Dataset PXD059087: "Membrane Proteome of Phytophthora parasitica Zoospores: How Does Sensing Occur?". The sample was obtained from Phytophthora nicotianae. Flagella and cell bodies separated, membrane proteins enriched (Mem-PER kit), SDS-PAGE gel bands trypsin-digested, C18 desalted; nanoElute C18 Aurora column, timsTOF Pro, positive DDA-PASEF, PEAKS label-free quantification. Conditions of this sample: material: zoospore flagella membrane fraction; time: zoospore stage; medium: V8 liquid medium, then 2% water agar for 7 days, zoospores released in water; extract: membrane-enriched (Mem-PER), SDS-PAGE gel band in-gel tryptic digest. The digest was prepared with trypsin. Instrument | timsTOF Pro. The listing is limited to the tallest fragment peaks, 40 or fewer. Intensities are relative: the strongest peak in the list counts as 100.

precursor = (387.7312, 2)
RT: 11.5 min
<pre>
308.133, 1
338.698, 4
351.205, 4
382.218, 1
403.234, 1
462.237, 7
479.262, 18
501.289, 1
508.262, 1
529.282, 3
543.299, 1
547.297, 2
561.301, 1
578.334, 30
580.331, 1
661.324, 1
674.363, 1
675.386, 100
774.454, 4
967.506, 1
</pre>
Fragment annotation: 351.205 = y3 | 479.262 = y4 | 578.334 = y5 | 675.386 = y6 | 462.237 = y4-NH3 | 561.301 = y5-NH3 | 774.454 = p
First choice: VPVQGFK [99%]
Elemental formula: C37H59N9O9 | Calculated mass: 773.4436 Da | Error: +5.5 ppm | Explained intensity: 88% | Bonds covered: 4 of 6 | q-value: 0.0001 | Measured neutral mass: 773.448 Da